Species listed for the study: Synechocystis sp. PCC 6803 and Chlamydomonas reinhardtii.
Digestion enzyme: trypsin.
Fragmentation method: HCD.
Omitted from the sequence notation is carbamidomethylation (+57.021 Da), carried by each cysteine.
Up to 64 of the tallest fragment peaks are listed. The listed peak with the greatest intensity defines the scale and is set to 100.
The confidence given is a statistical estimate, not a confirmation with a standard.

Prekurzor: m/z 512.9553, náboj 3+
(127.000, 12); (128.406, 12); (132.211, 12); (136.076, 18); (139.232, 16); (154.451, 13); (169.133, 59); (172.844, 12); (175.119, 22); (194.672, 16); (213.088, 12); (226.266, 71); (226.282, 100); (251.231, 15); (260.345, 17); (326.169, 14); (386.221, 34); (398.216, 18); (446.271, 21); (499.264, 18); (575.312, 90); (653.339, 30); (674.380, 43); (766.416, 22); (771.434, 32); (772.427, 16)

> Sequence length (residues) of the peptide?
Its length is 14 residues.

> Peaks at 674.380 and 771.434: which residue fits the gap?
Difference 97.054, in line with proline (P) (residue mass 97.053).

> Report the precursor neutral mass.
The value is 1535.844 Da, the product of (m/z − 1.00728) and 3.

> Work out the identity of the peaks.
- y1 +R, 175.119
- y4 +TAV, 446.271
- y5 +E, 575.312
- y6 +V, 674.380
- y7 +P, 771.434
- y7²⁺, 386.221
- b3 +FIH, 398.216
- b4 +T, 499.264
- b6 +PG, 653.339
- b7 +I, 766.416
- internal PVE, 326.169

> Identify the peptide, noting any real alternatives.
FIHTPGIPVETAVR
Est. probability: 0.99

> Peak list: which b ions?
b3, b4, b6 and b7.

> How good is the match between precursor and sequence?
The m/z should be 512.9559 in theory, so the error is -1.3 ppm.

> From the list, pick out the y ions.
y1, y4, y5, y6 and y7.